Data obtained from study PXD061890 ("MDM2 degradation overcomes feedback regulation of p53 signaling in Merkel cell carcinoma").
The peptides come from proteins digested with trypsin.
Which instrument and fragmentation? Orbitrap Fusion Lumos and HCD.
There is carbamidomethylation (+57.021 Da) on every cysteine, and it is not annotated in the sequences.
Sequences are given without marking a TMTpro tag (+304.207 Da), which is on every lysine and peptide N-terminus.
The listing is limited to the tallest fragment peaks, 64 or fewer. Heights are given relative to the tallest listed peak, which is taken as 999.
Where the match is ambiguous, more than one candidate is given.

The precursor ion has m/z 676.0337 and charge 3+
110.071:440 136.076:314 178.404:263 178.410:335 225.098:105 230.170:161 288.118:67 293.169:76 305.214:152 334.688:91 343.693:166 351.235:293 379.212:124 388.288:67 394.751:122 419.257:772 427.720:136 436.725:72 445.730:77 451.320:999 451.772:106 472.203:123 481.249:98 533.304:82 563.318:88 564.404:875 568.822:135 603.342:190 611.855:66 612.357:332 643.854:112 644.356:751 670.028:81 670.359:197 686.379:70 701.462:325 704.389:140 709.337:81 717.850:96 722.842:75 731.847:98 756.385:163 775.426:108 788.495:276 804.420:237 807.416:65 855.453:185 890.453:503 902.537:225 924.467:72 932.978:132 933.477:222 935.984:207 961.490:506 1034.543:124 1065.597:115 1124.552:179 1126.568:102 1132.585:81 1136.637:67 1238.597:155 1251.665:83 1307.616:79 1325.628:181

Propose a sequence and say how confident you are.
NPSTADAYNSHLK
Chance of being right: 99%

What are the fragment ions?
- imm H, 110.071
- imm Y, 136.076
- int. SH, 225.098
- int. TAD, 288.118
- cleaved tag, 305.214
- y3 2+, 351.235
- y4 2+, 394.751
- b1, 419.257
- y1, 451.320
- y5 2+, 451.772
- int. PSTAD, 472.203
- y6 2+, 533.304
- y2, 564.404
- y7 2+, 568.822
- b3, 603.342
- parent-H2O 3+, 670.028
- parent-NH3 3+, 670.359
- b4-H2O, 686.379
- y3, 701.462
- b4, 704.389
- b11-H2O 2+, 722.842
- b11 2+, 731.847
- b5, 775.426
- y4, 788.495
- y12 2+, 804.420
- b6, 890.453
- y5, 902.537
- b7, 961.490
- y6, 1065.597
- b8, 1124.552
- y7, 1136.637
- b9, 1238.597
- y8, 1251.665
- b10-H2O, 1307.616
- b10, 1325.628

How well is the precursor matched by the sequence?
The calculated value is m/z 676.0332, and the resulting error is +0.8 ppm.

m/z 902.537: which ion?
Assignment for m/z 902.537: y5, i.e. the last 5 residues (NSHLK), charge 1+.